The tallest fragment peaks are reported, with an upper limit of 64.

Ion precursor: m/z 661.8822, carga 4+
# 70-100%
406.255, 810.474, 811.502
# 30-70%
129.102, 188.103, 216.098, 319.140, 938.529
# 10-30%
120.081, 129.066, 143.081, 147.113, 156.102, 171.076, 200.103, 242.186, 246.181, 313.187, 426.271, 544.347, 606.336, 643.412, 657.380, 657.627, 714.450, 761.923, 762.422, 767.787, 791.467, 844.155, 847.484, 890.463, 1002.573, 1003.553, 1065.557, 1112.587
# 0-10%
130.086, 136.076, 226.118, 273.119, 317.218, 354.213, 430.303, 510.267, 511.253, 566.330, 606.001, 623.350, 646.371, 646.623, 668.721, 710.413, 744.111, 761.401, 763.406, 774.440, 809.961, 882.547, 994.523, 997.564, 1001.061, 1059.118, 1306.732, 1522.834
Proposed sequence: NTGAALLKPQKPLK[Lactyl]DDAPAVNLAVK, leaning
Fragment assignments: 129.066 internal GA; 129.102 y1-H2O; 130.086 y1-NH3; 143.081 internal AA; 147.113 y1; 188.103 a2; 200.103 internal GAA; 216.098 b2; 226.118 internal PQ; 242.186 internal LK; 246.181 y2; 273.119 b3; 313.187 internal GAAL; 317.218 y3; 354.213 internal KPQ; 406.255 y8++; 430.303 y4; 510.267 b6-H2O; 511.253 b6-NH3; 544.347 y5; 566.330 internal PAVNLA; 623.350 b7-H2O; 643.412 y6; 657.380 precursor-H2O++++; 657.627 precursor-NH3++++; 668.721 y18+++; 714.450 y7; 744.111 y20+++; 761.923 y14++; 762.422 y14++ isotope; 767.787 y21+++; 791.467 y22+++; 810.474 y23+++; 811.502 y8; 844.155 y24+++; 882.547 y9; 938.529 y17++; 997.564 y10; 1002.573 y18++; 1059.118 y19++; 1112.587 y11; 1522.834 y14

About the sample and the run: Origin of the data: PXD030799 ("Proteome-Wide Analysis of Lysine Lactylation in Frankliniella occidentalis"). Sample from Frankliniella sp. BIOUG14947-G11. Sample conditions: material: whole insect; extract: anti-lactyllysine immunoaffinity enrichment. Protease for the digest: trypsin. Data were collected with HCD fragmentation on Q Exactive HF.